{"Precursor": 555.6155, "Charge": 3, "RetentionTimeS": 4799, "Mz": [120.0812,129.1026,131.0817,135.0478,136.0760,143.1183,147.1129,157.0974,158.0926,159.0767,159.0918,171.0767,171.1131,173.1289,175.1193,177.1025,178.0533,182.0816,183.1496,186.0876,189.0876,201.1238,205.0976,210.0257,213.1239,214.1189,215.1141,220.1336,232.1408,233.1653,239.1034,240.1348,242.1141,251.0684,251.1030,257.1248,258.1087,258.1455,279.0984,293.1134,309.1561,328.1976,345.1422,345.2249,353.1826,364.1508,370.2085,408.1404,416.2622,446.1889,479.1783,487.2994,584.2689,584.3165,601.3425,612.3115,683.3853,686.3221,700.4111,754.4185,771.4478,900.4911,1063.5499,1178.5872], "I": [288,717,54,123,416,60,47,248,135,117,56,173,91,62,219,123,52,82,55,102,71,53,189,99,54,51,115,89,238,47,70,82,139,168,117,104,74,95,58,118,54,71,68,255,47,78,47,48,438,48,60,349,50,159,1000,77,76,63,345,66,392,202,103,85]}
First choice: GVTSAADYEAVNAAIGR
Assignment confidence: 99%
PTMs: none | Calculated monoisotopic mass: 1663.8166 Da | Precursor error: +4.9 ppm
Identified fragments: {"129.1026": "a(2)", "131.0817": "int. SA-CO", "136.0760": "imm. Y", "143.1183": "int. AV-CO", "157.0974": "b(2)", "158.0926": "y(1)-NH3", "159.0767": "int. SA", "171.0767": "int. TS-H2O", "171.1131": "int. AV", "173.1289": "int. VT-CO", "175.1193": "y(1)", "186.0876": "int. NA", "189.0876": "int. TS", "201.1238": "int. VT", "214.1189": "int. VN", "215.1141": "y(2)-NH3", "232.1408": "y(2)", "240.1348": "b(3)-H2O", "251.1030": "int. DY-CO", "257.1248": "int. NAA", "258.1087": "int. AAD", "258.1455": "b(3)", "279.0984": "int. DY", "293.1134": "int. YE", "328.1976": "y(3)-NH3", "345.1422": "int. SAAD", "345.2249": "y(3)", "364.1508": "int. YEA", "370.2085": "int. NAAI", "408.1404": "int. DYE", "416.2622": "y(4)", "479.1783": "int. ADYE", "487.2994": "y(5)", "584.2689": "b(7)-H2O", "584.3165": "y(6)-NH3", "601.3425": "y(6)", "683.3853": "y(7)-NH3", "700.4111": "y(7)", "754.4185": "y(8)-NH3", "771.4478": "y(8)", "900.4911": "y(9)", "1063.5499": "y(10)", "1178.5872": "y(11)"}

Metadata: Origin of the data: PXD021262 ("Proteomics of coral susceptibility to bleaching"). Recorded for this sample: organism: Montipora capitata; material: coral tissue and skeletal matrix. The protease used was trypsin. Spectra were acquired by HCD fragmentation; the instrument was Q Exactive.